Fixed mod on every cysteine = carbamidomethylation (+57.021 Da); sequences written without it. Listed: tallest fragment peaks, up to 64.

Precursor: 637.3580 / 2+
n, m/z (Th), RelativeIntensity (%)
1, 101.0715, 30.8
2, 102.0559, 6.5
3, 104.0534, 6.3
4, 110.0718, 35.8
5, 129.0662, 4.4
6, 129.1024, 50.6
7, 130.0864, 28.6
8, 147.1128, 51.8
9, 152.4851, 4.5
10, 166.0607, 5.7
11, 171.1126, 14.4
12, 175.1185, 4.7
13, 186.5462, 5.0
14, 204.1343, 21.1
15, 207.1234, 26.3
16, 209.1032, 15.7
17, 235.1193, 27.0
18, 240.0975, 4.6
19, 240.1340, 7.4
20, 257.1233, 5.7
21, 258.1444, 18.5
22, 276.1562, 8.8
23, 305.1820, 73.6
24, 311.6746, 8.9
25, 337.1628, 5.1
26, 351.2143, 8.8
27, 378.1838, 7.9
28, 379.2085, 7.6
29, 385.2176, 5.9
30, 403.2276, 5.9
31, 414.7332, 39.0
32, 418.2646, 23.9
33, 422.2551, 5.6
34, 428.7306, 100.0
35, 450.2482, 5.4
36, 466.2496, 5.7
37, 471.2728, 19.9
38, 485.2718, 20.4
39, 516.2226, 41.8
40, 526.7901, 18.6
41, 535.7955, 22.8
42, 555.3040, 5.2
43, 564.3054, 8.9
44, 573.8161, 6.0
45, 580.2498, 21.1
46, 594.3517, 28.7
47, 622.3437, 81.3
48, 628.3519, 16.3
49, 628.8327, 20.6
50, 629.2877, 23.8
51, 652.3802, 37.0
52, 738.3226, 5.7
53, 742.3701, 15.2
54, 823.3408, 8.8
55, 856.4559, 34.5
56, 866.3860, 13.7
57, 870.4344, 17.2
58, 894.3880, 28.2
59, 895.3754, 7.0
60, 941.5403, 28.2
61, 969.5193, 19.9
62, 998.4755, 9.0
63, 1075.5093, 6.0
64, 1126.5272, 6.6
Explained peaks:
mz,ion
147.1128,y_1
204.1343,y_2
305.1820,y_3
418.2646,y_4
652.3802,y_6
466.2496,b_4
622.3437,b_6
311.6746,b_6++
856.4559,b_8
428.7306,b_8++
485.2718,b_9++
535.7955,b_10++
564.3054,b_11++
129.1024,y_1-H2O
130.0864,y_1-NH3
526.7901,b_10-H2O++
555.3040,b_11-H2O++
628.3519,p-H2O++
207.1234,int PH-CO
209.1032,int AH
235.1193,int PH
110.0718,imm(H)
Putative IDs:
#1 RTAHGVPHITGK [99%]
Chemical formula: C55H92N20O15 | Mass error: -2.9 ppm | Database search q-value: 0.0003 | Protein: Penicillin acylase family protein (MXAN_2906, Q1D8A6) | Location: 47-58 | Measured neutral mass: 1272.701 Da

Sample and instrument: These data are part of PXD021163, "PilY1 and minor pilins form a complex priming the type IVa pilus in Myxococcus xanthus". Species: Myxococcus xanthus DK 1622. The sample: strain: DK1622 derivative. Proteins were digested with trypsin. The peptides were measured on Q Exactive.